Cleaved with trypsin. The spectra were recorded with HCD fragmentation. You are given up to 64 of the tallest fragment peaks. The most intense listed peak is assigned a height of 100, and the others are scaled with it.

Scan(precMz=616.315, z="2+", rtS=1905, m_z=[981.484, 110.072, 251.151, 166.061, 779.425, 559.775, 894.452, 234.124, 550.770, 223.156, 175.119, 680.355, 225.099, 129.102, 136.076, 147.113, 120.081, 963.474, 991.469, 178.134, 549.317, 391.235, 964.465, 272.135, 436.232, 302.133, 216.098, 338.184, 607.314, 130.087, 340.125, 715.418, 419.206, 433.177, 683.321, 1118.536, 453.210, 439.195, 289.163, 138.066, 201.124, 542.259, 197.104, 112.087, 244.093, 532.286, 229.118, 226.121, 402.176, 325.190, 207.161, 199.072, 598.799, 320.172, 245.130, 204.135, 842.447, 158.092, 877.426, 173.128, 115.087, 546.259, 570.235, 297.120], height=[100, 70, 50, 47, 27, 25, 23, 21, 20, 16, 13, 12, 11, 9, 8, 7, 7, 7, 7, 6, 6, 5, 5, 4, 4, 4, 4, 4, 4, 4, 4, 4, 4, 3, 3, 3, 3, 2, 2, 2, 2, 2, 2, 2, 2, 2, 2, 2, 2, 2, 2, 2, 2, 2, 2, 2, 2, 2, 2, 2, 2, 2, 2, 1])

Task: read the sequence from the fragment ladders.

The precursor sits at m/z 616.315 with charge 2+, so the neutral mass is 1230.615 Da.

y ions, from the C-terminus, starting at water plus a proton (19.018):
y1 175.119: +156.101 = R
y2 289.163: +114.044 = N
y3 436.232: +147.069 = F
y4 549.317: +113.085 = L/I
y5 680.355: +131.038 = M
y6 779.425: +99.070 = V
y7 894.452: +115.027 = D
y8 981.484: +87.032 = S
y9 1118.536: +137.052 = H
Delta (MH+ - last y): 113.09 = L/I

b-ion ladder, read starting at the N-terminus, from a single proton (1.007):
b2 251.151: +250.144 = a gap that could be H + L/I
b3 338.184: +87.033 = S
b4 453.210: +115.026 = D
b6 683.321: +230.111 = a gap that could be M + V

The match is the peptide IHSDVMLFNR. Its calculated mass is 1230.618 Da. The masses do not tell L from I, so that choice is not read from the ladders.

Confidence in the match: 0.99
Peak assignments: 175.119 is y1, 289.163 is y2, 436.232 is y3, 549.317 is y4, 680.355 is y5, 779.425 is y6, 894.452 is y7, 981.484 is y8, 1118.536 is y9, 559.775 is y9 2+, 251.151 is b2, 338.184 is b3, 453.210 is b4, 683.321 is b6, 158.092 is y1-NH3, 272.135 is y2-NH3, 419.206 is y3-NH3, 532.286 is y4-NH3, 877.426 is y7-NH3, 963.474 is y8-H2O, 964.465 is y8-NH3, 550.770 is y9-H2O 2+, 320.172 is b3-H2O, 223.156 is a2, 607.314 is p-H2O 2+, 197.104 is int(HS-CO), 225.099 is int(HS), 245.130 is int(ML), 302.133 is int(SDV), 340.125 is int(HSD), 433.177 is int(SDVM), 439.195 is int(HSDV), 110.072 is immonium H, 112.087 is immonium R-NH3, 120.081 is immonium F